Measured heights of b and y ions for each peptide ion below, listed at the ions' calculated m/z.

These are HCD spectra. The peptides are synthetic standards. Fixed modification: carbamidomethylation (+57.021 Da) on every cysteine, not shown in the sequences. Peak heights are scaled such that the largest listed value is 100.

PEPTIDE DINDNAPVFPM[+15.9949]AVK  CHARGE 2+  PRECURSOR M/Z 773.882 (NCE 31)
147.113 6 y1
229.118 21 b2
246.181 2 y2
317.218 5 y3
343.161 11 b3
452.752 9 y8++
458.188 9 b4
464.254 2 y4
488.270 1 y9++
561.307 73 y5
572.231 6 b5
643.268 33 b6
708.375 28 y6
807.443 6 y7
904.496 100 y8
975.533 15 y9
1089.576 8 y10
1204.603 7 y11
1301.583 2 b12
1318.646 2 y12

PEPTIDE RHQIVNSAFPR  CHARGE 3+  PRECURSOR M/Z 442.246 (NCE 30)
147.587 2 b2++
175.119 8 y1
210.124 2 y3++
211.617 53 b3++
268.159 42 b4++
272.172 18 y2
294.167 21 b2
317.693 10 b5++
374.714 10 b6++
418.230 4 b7++
419.240 28 y3
422.226 71 b3
490.277 27 y4
535.310 60 b4
577.309 42 y5
634.378 17 b5
691.352 100 y6
748.421 7 b6
790.421 25 y7
835.453 1 b7
903.505 3 y8
906.490 1 b8

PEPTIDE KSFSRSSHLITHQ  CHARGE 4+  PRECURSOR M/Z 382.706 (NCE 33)
147.076 100 y1
284.135 66 y2
385.183 60 y3
438.230 11 y11+++
450.235 9 b4
459.233 50 b8++
467.241 36 y12+++
498.267 43 y4
515.775 23 b9++
583.307 13 y10++
611.351 16 y5

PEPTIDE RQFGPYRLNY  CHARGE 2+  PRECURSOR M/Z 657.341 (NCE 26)
182.081 12 y1
285.167 22 b2
296.124 25 y2
432.235 28 b3
453.241 62 b7++
489.257 20 b4
509.783 24 b8++
566.804 93 b9++
749.373 29 b6
882.447 26 y7
1029.515 33 y8
1157.574 100 y9

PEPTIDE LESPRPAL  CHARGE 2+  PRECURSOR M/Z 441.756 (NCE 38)
132.102 4 y1
203.139 2 y2
243.134 23 b2
277.176 3 y5++
300.192 22 y3
330.166 1 b3
456.293 9 y4
553.346 34 y5
583.320 1 b5
640.378 100 y6
751.410 16 b7
769.420 39 y7

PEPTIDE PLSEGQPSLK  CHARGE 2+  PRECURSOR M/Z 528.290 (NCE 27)
147.113 3 y1
211.144 33 b2
260.197 2 y2
298.176 6 b3
347.229 1 y3
423.222 1 y8++
427.219 4 b4
444.282 14 y4
479.764 1 y9++
484.240 1 b5
572.340 1 y5
612.299 5 b6
629.362 12 y6
758.404 10 y7
796.384 1 b8
845.436 100 y8
909.468 1 b9
958.520 24 y9

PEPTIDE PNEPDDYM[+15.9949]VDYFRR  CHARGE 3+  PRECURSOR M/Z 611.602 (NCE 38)
175.119 54 y1
212.103 100 b2
239.648 1 y3++
321.180 48 y4++
331.220 3 y2
341.146 28 b3
378.693 3 y5++
428.227 8 y6++
478.288 3 y3
501.745 2 y7++
583.277 17 y8++
640.790 11 y9++
641.352 39 y4
668.252 4 b6
698.304 4 y10++
746.830 13 y11++
756.379 7 y5
811.351 2 y12++
831.316 1 b7
855.447 4 y6
868.373 4 y13++

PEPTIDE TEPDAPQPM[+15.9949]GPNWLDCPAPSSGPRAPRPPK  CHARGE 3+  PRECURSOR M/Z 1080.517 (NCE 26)
231.098 34 b2
514.214 48 b5
623.854 12 y12++
707.899 22 y14++
739.326 24 b7
787.915 63 y15++
845.428 8 y16++
901.970 10 y17++
995.010 16 y18++
1100.558 11 y20++
1129.068 20 y21++
1251.112 100 y23++
1363.668 46 y25++